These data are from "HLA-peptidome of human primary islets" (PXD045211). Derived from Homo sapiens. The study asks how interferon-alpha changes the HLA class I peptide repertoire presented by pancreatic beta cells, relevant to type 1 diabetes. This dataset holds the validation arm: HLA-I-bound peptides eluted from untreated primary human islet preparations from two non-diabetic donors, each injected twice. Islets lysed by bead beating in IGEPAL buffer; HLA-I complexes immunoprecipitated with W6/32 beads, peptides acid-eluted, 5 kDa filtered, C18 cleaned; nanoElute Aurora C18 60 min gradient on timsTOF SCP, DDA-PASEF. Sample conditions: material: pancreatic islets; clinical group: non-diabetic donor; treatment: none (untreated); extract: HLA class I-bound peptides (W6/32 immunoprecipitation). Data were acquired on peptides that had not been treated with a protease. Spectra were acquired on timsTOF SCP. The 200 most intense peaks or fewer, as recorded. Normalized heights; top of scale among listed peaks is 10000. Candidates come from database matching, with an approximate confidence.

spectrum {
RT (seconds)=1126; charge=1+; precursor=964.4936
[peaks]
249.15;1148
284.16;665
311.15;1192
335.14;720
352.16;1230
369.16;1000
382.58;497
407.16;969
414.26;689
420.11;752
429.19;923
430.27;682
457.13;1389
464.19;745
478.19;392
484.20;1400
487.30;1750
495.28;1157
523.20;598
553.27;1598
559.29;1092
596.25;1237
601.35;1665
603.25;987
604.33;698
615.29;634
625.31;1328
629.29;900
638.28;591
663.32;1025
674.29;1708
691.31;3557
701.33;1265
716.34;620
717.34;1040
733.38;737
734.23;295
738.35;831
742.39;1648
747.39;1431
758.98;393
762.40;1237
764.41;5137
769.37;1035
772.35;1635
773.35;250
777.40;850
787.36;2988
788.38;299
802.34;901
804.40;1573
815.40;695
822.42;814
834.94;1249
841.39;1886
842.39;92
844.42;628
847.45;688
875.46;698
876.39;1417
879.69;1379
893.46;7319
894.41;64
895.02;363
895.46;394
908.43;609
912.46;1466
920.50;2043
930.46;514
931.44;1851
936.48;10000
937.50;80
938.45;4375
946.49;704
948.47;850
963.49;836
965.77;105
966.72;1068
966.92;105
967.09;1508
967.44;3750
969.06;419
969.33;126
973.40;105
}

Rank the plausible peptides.
1) AEYNGRLAA	0.99

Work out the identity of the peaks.
893.46 -> y8, 764.41 -> y7, 691.31 -> b6, 787.36 -> b7-NH3, 487.30 -> y5, 674.29 -> b6-NH3, 601.35 -> y6, 804.40 -> b7, 747.39 -> y7-NH3, 663.32 -> a6, 335.14 -> internal YNG, 946.49 -> prec-H2O, 875.46 -> b8, 847.45 -> a8, 430.27 -> y4, 478.19 -> b4

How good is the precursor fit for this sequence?
We calculate m/z 964.4847, so the error is +9.3 ppm.

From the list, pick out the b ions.
b4, b6, b7 and b8.

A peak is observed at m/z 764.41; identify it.
What appears at m/z 764.41 is y7, namely the last 7 residues (YNGRLAA), charge 1+.